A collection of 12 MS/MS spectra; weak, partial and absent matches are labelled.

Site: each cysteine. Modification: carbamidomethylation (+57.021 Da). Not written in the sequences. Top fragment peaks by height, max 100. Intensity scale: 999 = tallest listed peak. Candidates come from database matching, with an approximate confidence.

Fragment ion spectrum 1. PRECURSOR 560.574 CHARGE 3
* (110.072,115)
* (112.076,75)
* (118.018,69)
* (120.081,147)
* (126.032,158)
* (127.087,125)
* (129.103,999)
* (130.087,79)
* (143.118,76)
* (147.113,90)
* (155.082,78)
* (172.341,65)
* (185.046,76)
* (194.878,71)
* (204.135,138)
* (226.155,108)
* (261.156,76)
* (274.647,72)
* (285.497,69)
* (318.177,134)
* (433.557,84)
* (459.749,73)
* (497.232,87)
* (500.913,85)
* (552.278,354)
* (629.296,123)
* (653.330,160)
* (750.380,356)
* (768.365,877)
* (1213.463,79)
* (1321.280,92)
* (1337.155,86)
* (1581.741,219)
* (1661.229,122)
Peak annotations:
- y1-18, 129.103
- y8, 750.380
- y6, 552.278
- y7, 653.330
- immonium F, 120.081
- y2, 204.135
- y4, 318.177
- y1, 147.113
- y1-17, 130.087
- y3, 261.156
Suggested sequence: SDRKES(ph)M(ox)PTSFGGGK (possible) / S(ph)DRKESM(ox)PTSFGGGK (possible)
Observed mass: 1678.700 Da

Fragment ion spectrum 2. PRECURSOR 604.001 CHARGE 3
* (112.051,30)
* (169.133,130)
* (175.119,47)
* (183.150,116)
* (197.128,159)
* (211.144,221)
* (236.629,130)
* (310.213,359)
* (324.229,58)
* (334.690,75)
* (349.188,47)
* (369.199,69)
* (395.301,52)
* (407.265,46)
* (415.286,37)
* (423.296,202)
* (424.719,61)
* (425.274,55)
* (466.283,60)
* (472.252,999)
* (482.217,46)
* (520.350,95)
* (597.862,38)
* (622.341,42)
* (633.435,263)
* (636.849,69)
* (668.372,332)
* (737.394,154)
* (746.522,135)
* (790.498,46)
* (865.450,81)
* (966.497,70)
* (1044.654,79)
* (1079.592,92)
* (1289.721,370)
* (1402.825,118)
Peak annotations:
- y4, 472.252
- y12-98, 1289.721
- b3, 310.213
- y6, 668.372
- b6, 633.435
- b2, 211.144
- b4, 423.296
- internal-PV, 197.128
- y7-98, 737.394
- b7, 746.522
- internal-PV-28, 169.133
- y4(2+), 236.629
- a2, 183.150
- b5, 520.350
- y10-98, 1079.592
- y8-98, 865.450
- b10-98, 1044.654
- y6(2+), 334.690
- y9-98, 966.497
- y7-98(2+), 369.199
- internal-IPI, 324.229
- internal-PILT, 425.274
- a4, 395.301
- y1, 175.119
- y8(2+), 482.217
- internal-PVIP, 407.265
Suggested sequence: LPVIPILTQS(ph)PVPAER (confident)
Modified residues: phosphorylation on S10 | Monoisotopic mass: 1808.9801 Da | Matched intensity: 89% | Observed mass: 1808.981 Da | Residues whose order the peaks leave open: L1-P2, Q9-S10, P11-V12, P13-E15

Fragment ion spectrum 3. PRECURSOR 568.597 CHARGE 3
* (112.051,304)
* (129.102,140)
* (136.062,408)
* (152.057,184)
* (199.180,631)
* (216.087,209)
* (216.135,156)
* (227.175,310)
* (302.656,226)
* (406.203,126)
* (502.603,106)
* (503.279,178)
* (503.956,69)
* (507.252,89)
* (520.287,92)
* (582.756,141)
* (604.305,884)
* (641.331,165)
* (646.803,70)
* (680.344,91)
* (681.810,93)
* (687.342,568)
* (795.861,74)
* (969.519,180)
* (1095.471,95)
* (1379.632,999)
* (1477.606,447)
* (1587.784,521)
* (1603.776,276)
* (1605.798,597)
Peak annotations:
- y13-98, 1379.632
- y6, 604.305
- a2, 199.180
- y7-98, 687.342
- y13, 1477.606
- b2, 227.175
- y6(2+), 302.656
- internal-SK, 216.135
- y11-98(2+), 582.756
- y4, 406.203
- y5, 507.252
- y12-98(2+), 646.803
Suggested sequence: LLSKS(ph)PNVT(ph)PTSSGR (confident)
Modified residues: phosphorylation on S5 and phosphorylation on T9 | Monoisotopic mass: 1702.7692 Da | Matched intensity: 55% | Observed mass: 1702.769 Da | Residues whose order the peaks leave open: S3-T9, S12-R15

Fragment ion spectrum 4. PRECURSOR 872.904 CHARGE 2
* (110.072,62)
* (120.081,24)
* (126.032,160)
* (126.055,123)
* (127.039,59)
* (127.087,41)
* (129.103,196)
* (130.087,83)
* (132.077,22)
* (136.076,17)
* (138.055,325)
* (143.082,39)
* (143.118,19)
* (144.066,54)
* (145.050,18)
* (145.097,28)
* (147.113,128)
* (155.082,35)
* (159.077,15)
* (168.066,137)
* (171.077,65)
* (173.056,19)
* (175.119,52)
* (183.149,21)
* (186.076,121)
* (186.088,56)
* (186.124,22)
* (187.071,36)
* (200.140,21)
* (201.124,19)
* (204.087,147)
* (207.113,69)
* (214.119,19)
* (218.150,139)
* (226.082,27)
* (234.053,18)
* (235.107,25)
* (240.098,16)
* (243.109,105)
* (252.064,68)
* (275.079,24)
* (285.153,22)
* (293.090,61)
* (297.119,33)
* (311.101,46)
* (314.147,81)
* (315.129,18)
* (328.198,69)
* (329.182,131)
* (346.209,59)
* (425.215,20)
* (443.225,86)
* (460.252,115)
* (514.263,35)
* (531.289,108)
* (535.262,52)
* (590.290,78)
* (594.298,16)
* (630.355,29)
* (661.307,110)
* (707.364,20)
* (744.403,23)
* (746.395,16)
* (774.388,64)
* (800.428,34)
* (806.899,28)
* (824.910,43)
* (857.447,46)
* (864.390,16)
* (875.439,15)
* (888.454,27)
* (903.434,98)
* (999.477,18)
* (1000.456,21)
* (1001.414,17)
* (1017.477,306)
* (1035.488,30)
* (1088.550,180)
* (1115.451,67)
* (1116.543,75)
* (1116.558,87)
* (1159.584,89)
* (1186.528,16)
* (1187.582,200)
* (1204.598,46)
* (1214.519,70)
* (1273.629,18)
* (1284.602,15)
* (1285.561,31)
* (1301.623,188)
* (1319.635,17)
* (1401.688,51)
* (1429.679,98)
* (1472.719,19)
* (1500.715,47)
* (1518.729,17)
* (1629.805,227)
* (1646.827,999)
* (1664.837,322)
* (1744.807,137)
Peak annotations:
- b10-98, 1017.477
- b12-98, 1187.582
- y1-18, 129.103
- b13-98, 1301.623
- y2, 218.150
- precursor, 1744.807
- y3-17, 329.182
- y1, 147.113
- y4, 460.252
- b7-98, 661.307
- y5, 531.289
- b14-98, 1429.679
- b9-98, 903.434
- y4-17, 443.225
- y1-17, 130.087
- internal-ANQ, 314.147
- b11-98, 1116.543
- b11, 1214.519
- a2, 207.113
- y3-18, 328.198
- b10, 1115.451
- b8-98, 774.388
- y3, 346.209
- b5, 535.262
- b15-98, 1500.715
- y5-17, 514.263
- b12, 1285.561
- y6, 630.355
- b2, 235.107
- immonium F, 120.081
- y7, 744.403
- internal-NVA, 285.153
- y2-18, 200.140
- y2-17, 201.124
- b9, 1001.414
- a11, 1186.528
- precursor-17(2+), 864.390
- b12-98(2+), 594.298
Suggested sequence: SFGSRGS(ph)LENVANQAK (probable)
Modified residues: phosphorylation on S7 | Monoisotopic mass: 1743.7941 Da | Matched intensity: 40% | Observed mass: 1743.793 Da | Residues whose order the peaks leave open: S1-F2, G3-R5, G6-E9

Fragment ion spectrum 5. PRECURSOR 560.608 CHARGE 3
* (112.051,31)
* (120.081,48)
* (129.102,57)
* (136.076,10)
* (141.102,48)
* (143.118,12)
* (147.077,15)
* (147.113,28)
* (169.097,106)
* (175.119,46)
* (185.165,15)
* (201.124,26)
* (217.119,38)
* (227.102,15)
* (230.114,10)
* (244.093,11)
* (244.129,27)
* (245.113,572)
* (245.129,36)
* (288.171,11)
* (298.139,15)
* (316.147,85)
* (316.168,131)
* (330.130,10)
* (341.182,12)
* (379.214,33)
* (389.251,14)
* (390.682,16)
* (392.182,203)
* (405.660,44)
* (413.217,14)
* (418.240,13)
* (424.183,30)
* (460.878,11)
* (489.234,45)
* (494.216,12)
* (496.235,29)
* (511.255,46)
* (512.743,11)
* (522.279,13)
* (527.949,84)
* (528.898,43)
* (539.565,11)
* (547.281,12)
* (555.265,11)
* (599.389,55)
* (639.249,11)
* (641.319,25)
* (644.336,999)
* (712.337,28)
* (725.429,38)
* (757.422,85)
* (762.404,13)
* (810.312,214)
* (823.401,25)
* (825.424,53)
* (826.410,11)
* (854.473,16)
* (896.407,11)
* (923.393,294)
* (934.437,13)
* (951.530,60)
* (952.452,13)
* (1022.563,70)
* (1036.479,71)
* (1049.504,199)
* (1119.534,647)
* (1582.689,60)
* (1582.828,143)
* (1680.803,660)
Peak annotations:
- y5, 644.336
- b8, 923.393
- b7, 810.312
- y6, 757.422
- precursor-98(3+), 527.949
- b9, 1036.479
- b8-98, 825.424
- y1, 175.119
- b7(2+), 405.660
- y6(2+), 379.214
- b7-98, 712.337
- b8-98(2+), 413.217
- y3, 418.240
- y4, 547.281
- b5, 639.249
Suggested sequence: RSS(ph)LDNGLIPEKDR (possible) / RS(ph)SLDNGLIPEKDR (possible)
Observed mass: 1678.802 Da

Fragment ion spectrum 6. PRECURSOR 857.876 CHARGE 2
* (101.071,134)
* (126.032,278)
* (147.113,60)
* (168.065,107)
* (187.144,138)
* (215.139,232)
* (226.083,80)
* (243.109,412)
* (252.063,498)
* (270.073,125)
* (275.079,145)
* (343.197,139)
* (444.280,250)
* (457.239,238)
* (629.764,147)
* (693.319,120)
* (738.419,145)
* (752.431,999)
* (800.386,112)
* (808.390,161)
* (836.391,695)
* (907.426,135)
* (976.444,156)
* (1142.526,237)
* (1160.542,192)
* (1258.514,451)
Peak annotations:
- y7, 836.391
- y11, 1258.514
- internal-QN, 243.109
- y4, 444.280
- b4, 457.239
- b2, 215.139
- y11-98, 1160.542
- y9-98, 976.444
- y11(2+), 629.764
- y7-98, 738.419
- b3, 343.197
- a2, 187.144
- y8, 907.426
- immonium Q, 101.071
- y1, 147.113
Suggested sequence: TLQNPSS(ph)APQS(ph)PSLK (likely) / TLQNPS(ph)SAPQS(ph)PSLK (unlikely)
Observed mass: 1713.737 Da

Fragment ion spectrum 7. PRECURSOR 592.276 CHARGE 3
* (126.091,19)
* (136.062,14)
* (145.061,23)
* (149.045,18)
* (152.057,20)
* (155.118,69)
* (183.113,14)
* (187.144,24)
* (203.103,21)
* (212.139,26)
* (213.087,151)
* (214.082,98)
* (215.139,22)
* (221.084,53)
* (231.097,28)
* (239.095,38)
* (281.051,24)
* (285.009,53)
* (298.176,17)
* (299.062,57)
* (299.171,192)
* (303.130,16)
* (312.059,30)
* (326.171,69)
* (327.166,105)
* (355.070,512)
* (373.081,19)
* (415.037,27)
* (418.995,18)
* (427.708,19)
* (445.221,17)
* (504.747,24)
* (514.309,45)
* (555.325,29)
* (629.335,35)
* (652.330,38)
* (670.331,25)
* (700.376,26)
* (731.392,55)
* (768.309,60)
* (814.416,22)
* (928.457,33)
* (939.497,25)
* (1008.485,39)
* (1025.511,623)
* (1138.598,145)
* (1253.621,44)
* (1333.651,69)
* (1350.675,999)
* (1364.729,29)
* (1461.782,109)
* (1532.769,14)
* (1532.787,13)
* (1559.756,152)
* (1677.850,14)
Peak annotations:
- y12, 1350.675
- y9, 1025.511
- internal-PD, 213.087
- y10, 1138.598
- b4-98, 327.166
- b3-98, 214.082
- y12-17, 1333.651
- internal-LPD, 326.171
- y4, 514.309
- y11, 1253.621
- y9-17, 1008.485
- b7-98, 652.330
- y5, 629.335
- y8, 928.457
- b3, 312.059
- y6, 700.376
- y9-17(2+), 504.747
- b2, 145.061
- y7, 814.416
- y14-98, 1532.787
Suggested sequence: SGS(ph)LPDIPNNADNRPK (likely) / S(ph)GSLPDIPNNADNRPK (unlikely)
Observed mass: 1773.806 Da

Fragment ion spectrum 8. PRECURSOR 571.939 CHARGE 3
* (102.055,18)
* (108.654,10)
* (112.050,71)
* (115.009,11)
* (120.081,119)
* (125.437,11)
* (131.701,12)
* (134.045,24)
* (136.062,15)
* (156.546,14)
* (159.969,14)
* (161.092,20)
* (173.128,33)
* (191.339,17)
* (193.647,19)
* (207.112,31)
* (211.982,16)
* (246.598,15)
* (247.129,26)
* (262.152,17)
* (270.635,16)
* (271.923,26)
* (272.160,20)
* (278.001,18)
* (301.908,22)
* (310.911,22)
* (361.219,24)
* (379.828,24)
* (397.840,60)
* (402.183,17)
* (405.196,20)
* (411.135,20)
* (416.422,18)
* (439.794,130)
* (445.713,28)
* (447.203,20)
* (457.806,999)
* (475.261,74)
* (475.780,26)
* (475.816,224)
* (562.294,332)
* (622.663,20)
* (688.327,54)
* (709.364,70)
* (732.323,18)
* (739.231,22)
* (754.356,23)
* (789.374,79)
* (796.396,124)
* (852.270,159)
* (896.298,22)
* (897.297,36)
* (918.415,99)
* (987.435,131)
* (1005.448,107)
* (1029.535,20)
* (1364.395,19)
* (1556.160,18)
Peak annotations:
- y5, 562.294
- b9-18, 987.435
- y7, 796.396
- immonium F, 120.081
- b9, 1005.448
- b8, 918.415
- b7, 789.374
- y4, 475.261
- y6, 709.364
- b6, 688.327
- y3, 361.219
- y13-18(2+), 754.356
- a2, 161.092
- immonium E, 102.055
- y2, 262.152
Suggested sequence: STDRLDTESFSNVSR (confident)
Modified residues: none | Monoisotopic mass: 1712.7966 Da | Matched intensity: 35% | Observed mass: 1712.795 Da | Residues whose order the peaks leave open: S1-D6, S14-R15

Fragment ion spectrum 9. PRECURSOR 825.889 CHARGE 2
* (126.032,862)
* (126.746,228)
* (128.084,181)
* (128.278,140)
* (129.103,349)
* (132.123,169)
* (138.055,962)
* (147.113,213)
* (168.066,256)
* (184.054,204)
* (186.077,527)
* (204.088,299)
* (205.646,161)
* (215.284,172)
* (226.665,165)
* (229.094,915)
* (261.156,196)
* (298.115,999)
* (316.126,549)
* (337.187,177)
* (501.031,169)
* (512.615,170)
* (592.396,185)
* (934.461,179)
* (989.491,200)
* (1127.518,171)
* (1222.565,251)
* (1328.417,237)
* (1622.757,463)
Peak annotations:
- b3-18, 298.115
- b2, 229.094
- b3, 316.126
- y1-18, 129.103
- y12, 1222.565
- y1, 147.113
- y2, 261.156
- y9, 934.461
Suggested sequence: NNSLSSNSSNNSLANK (probable)
Modified residues: none | Monoisotopic mass: 1649.7605 Da | Matched intensity: 37% | Observed mass: 1649.763 Da | Residues whose order the peaks leave open: S5-N7, S8-A14

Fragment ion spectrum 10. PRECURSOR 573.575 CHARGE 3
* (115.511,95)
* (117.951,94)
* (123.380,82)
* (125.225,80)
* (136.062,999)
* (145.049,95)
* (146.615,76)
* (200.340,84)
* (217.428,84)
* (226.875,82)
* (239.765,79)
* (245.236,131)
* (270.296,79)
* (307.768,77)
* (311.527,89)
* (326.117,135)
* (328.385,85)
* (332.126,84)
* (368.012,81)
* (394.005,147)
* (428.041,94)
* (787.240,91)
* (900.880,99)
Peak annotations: none made
Suggested sequence: no peptide assigned
Observed mass: 1717.703 Da

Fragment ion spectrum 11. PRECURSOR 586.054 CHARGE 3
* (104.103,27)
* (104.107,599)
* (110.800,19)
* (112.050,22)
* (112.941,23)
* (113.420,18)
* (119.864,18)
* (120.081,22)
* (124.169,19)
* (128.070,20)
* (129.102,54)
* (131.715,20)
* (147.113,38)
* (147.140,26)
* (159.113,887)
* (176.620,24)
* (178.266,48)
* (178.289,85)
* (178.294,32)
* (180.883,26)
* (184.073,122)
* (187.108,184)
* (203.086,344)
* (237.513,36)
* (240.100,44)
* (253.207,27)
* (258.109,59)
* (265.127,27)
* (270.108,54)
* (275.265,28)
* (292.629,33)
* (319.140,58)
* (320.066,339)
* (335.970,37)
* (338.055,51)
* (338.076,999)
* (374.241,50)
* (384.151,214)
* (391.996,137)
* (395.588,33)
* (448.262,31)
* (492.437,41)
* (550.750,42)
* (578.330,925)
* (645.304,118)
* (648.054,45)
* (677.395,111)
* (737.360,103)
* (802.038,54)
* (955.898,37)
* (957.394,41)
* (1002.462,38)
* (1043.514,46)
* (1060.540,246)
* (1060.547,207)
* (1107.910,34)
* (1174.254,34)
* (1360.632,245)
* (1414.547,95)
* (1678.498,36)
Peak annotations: none made
Suggested sequence: no peptide assigned
Observed mass: 1755.140 Da

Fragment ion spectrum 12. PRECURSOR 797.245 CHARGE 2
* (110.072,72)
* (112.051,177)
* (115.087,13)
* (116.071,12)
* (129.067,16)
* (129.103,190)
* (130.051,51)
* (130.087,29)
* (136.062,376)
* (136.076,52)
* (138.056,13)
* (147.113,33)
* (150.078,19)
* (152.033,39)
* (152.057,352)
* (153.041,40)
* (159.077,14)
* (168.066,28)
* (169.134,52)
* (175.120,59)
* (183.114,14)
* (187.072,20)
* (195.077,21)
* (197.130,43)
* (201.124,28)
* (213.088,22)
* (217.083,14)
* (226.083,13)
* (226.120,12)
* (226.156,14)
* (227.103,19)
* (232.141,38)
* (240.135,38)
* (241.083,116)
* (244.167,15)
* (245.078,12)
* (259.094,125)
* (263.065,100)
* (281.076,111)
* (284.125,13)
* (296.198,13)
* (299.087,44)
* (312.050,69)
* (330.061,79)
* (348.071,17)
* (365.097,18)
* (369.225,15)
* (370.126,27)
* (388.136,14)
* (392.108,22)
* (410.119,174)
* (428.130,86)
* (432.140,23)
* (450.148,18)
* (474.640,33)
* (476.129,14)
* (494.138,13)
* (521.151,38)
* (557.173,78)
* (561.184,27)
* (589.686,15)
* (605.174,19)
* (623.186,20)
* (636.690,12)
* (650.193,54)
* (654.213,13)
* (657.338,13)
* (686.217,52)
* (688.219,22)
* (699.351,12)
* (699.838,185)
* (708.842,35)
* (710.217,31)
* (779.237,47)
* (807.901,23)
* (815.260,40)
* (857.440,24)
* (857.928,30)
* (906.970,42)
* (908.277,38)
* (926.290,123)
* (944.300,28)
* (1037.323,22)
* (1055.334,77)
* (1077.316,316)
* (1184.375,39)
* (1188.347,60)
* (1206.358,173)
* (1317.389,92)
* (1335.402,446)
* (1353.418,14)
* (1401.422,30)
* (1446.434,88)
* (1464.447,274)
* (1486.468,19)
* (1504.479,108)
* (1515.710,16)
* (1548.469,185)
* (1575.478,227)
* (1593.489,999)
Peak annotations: none made
Suggested sequence: no peptide assigned
Observed mass: 1592.475 Da

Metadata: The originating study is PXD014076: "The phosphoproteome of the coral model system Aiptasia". Sample species: Exaiptasia diaphana. Protease for the digest: trypsin. Peaks come from MaxQuant's processed lists, in which most multiply charged fragments are given as 1+.